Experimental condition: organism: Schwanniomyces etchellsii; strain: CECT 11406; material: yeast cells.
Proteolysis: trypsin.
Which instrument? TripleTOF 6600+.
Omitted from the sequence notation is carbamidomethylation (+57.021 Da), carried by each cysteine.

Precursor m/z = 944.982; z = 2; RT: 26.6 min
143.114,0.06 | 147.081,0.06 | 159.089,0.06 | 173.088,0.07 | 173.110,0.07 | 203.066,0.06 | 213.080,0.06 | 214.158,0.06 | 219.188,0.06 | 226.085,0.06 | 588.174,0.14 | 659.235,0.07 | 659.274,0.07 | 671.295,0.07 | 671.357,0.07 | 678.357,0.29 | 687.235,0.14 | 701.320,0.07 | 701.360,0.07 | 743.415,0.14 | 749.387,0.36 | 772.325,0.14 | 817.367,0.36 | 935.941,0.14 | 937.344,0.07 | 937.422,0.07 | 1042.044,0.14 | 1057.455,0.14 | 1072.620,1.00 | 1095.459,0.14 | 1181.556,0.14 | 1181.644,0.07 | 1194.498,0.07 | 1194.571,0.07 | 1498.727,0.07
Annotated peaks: 678.357 -> y6; 749.387 -> y7; 1072.620 -> y10; 817.367 -> b7; 687.235 -> b6-NH3; 1194.571 -> b11-NH3
Plausible peptides:
1. VCSENNIPIIAYSPVGR (about even, 60%)
Measured neutral mass: 1887.949 Da